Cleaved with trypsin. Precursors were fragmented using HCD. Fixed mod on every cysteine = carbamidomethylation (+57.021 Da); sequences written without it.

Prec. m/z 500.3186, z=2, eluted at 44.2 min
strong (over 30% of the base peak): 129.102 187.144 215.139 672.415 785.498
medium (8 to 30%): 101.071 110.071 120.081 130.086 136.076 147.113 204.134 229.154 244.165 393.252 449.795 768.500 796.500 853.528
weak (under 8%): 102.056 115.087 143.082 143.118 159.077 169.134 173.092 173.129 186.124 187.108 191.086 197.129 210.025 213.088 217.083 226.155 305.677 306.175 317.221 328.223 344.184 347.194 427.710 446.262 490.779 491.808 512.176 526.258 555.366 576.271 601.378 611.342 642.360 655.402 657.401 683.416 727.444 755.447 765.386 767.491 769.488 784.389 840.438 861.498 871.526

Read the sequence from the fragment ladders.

Precursor record: m/z 500.3186 | charge 2+ | neutral mass 998.623 Da.

From the C-terminus, the y series, with water plus one proton (19.018) as its origin:
y1 147.113: +128.095 = K
y2 204.134: +57.021 = G
y3 317.221: +113.087 = L/I
y5 601.378: +284.157 = a gap, perhaps Q + R
y6 672.415: +71.037 = A
y7 785.498: +113.083 = L/I
Between the last y ion and the whole peptide (MH+): 214.13 = a gap, perhaps L/I + T

b ladder as read from the N-terminus, with a proton (1.007) as the base:
b2 215.139: +214.132 = a gap, perhaps L/I + T
b3 328.223: +113.084 = L/I
b5 555.366: +227.143 = a gap, perhaps A + R, or L/I + N, or Q + V
b6 683.416: +128.050 = Q
b7 796.500: +113.084 = L/I
b8 853.528: +57.028 = G
Last b ion to MH+ minus water: 128.09 = K

Given the precursor mass, the b ion at 555.366 and the y ion at 601.378 break bonds that are 156.11 apart: R

Sequence with mass gaps: <214.132>LARQLGK. Mass does not tell L from I, so L stands for either.

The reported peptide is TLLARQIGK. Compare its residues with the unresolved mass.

TL accounts for the 214.132 gap (calc. 214.132).
Total: 998.624 Da calculated, 998.623 Da from the precursor.

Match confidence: near certain, 99%
Marked peaks: {"147.113": "y1", "204.134": "y2", "317.221": "y3", "601.378": "y5", "672.415": "y6", "785.498": "y7", "393.252": "y7++", "449.795": "y8++", "215.139": "b2", "328.223": "b3", "555.366": "b5", "683.416": "b6", "796.500": "b7", "853.528": "b8", "129.102": "y1-H2O", "130.086": "y1-NH3", "186.124": "y2-H2O", "187.108": "y2-NH3", "197.129": "b2-H2O", "187.144": "a2", "491.808": "precursor-NH3++", "101.071": "Q immonium"}